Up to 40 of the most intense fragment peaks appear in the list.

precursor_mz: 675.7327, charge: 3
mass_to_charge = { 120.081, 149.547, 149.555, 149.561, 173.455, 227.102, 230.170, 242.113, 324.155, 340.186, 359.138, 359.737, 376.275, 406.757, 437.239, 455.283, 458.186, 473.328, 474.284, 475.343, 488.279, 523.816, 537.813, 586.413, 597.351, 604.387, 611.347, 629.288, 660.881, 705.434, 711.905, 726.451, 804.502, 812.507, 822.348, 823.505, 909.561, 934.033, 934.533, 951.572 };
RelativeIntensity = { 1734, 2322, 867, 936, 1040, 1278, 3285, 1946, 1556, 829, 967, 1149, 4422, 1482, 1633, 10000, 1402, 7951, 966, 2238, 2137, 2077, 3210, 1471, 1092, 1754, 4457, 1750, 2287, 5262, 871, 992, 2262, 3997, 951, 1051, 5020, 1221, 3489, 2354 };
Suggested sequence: (+229.16)-K(+229.16)MPC(+57.02)VFVTEVK(+229.16) - confident, 99%
Modifications: a TMT 6/10/11-plex tag on the N-terminus, a TMT 6/10/11-plex tag on K1, carbamidomethylation on C4 and a TMT 6/10/11-plex tag on K11
Chemical formula: C84[13C]12H160N17[15N]3O22S2
Bond coverage: 8 of 10
Species: Homo sapiens
Observed mass: 2024.176 Da
Order not fixed by the main ion series: K1-M2, P3-C4
Annotation:
705.434: y4
611.347: b6 2+
376.275: y1
230.170: tag ion
537.813: b5 2+
951.572: y6
660.881: b7 2+
804.502: y5
475.343: y2
488.279: b4 2+
604.387: y3
120.081: F immonium
359.737: b2 2+

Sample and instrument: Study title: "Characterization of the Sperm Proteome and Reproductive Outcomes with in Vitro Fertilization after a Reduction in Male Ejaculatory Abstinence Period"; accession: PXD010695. Sample origin: Homo sapiens. Experimental condition: material: sperm from semen; clinical group: normal. Proteins were cut into peptides with trypsin. Mass spectrometer Orbitrap Fusion, fragmentation HCD.